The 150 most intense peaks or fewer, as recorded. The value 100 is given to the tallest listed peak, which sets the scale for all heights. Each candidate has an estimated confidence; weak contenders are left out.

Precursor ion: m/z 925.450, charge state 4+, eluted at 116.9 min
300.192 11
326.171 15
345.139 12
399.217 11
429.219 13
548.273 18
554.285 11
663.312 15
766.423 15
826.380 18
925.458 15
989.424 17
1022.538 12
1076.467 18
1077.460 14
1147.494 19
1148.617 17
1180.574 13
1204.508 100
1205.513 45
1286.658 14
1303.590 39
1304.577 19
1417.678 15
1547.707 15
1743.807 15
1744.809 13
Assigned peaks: 548.273 y5; 663.312 y6 +D; 826.380 y7 +Y; 989.424 y8 +Y; 1076.467 y9 +S; 1147.494 y10 +A; 1204.508 y11 +G; 1303.590 y12 +V; 1547.707 y14 +MI; 1743.807 y16 +PV; 300.192 b3 +SVL; 1205.513 y11 iso1; 1744.809 y16 iso1
Peptide: SVLEWLSC(cam)EVHPFENKPVMIVGASYYDQGTSR
ID confidence: 90%
Monoisotopic mass: 3697.7545 Da
Matched intensity: 64%
Species: Streptococcus mutans
Neutral mass: 3697.771 Da
Residues whose order the peaks leave open: S1-L3, E4-K16, P17-V18, M19-I20, Q28-R32

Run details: In terms of species, the sample is from Streptococcus mutans serotype C. Conditions of this sample: material: cytoplasmic membrane; medium: Terleckyj defined medium; genotype: srtA deletion. Digestion of the proteins employed trypsin. Mass spectrometer used: Q Exactive HF.